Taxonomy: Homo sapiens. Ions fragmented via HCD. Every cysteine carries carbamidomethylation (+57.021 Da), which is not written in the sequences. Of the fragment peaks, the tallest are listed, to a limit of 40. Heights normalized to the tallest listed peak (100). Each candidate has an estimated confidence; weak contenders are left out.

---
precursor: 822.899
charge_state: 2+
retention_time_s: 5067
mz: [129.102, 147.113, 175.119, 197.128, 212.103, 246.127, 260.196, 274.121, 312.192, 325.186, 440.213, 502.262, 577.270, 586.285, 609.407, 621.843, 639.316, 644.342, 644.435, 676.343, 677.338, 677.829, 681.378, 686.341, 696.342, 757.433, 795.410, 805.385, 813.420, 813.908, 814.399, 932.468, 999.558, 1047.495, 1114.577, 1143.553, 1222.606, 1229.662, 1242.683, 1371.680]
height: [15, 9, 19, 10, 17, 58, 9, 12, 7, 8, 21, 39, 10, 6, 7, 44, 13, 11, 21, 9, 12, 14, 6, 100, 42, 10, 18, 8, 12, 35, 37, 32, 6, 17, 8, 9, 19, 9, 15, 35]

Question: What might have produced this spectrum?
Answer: CLPNLDHVGHPTER
Confidence: high, 99%

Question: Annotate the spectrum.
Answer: 175.119: y1+, 212.103: int PN, 246.127: a2+, 274.121: b2+, 325.186: int LPN, 440.213: int PNLD, 502.262: y4+, 577.270: int PNLDH, 639.316: y5+, 676.343: int PNLDHV, 677.338: y12-H2O++, 677.829: y12-NH3++, 686.341: y12++, 696.342: y6+, 795.410: y7+, 932.468: y8+, 1047.495: y9+, 1371.680: y12+

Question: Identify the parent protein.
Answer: NADH-cytochrome b5 reductase 3 (CYB5R3, P00387), residues 284 to 297.

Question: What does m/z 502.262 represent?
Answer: Ion y4+ is the peak at m/z 502.262: the last 4 residues (PTER), charge 1+.

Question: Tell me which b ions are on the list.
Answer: b2.